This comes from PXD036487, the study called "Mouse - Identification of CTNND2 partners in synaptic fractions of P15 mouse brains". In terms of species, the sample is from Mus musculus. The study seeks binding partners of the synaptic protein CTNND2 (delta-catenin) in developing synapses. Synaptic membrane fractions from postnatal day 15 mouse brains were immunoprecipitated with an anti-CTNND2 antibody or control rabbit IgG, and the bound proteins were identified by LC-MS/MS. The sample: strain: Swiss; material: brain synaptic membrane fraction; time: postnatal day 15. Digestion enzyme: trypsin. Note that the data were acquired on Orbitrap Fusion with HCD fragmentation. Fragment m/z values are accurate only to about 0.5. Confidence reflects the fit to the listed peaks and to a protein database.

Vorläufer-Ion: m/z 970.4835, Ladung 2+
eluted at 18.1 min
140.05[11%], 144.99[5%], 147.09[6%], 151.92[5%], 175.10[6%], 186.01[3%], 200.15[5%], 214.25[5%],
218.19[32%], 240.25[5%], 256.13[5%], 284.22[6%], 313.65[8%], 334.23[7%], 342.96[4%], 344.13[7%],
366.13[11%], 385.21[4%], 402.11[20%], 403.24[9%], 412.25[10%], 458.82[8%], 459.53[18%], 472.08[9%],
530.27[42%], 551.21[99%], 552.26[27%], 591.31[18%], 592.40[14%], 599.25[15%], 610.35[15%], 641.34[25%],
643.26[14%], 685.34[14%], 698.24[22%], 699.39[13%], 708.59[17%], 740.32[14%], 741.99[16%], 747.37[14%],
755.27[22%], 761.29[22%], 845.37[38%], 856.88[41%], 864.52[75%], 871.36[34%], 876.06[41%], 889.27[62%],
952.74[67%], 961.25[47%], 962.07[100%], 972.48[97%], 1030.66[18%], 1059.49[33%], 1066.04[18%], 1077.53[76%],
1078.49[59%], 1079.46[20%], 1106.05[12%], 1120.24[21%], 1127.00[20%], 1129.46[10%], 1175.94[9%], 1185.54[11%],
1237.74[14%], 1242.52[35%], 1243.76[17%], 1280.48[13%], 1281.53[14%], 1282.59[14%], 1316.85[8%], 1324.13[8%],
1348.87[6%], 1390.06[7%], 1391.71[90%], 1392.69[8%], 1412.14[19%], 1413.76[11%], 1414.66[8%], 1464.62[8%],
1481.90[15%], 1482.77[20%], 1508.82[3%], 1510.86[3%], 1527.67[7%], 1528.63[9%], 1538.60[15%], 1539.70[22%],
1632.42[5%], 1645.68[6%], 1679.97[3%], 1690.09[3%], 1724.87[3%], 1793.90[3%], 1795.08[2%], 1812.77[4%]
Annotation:
  147.09 y_1+ +K
  218.19 y_2+ +A
  402.11 y_4+ +PS
  530.27 y_6+ +AG
  1185.54 y_14+
  1242.52 y_15+ +G
  1527.67 y_18+ +GEV
  599.25 b_6+
  698.24 b_7+ +V
  755.27 b_8+ +G
  591.31 b_14++
  1282.59 b_15+ +T
  1538.60 b_18+ +QAG
  1793.90 b_21+ +PSA
  641.34 y_7-NH3+
  1464.62 b_17-NH3+
  871.36 a_10+ or y_20++
  961.25 p-H2O++
  699.39 b_7+ isotope
  1795.08 b_21+ isotope
Shortlist:
1. AQGRGEVGSGAGPGTQAGPSAK: high
Formula: C78H130N28O30
Calculated monoisotopic mass: 1938.9508 Da
Precursor error: +0.9 ppm
Explained intensity: 20%
Bond coverage: 10 of 21
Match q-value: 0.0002
Source protein: Ubiquitin carboxyl-terminal hydrolase 19 (Usp19, Q3UJD6)
Position in protein: 185-206
Species: Mus musculus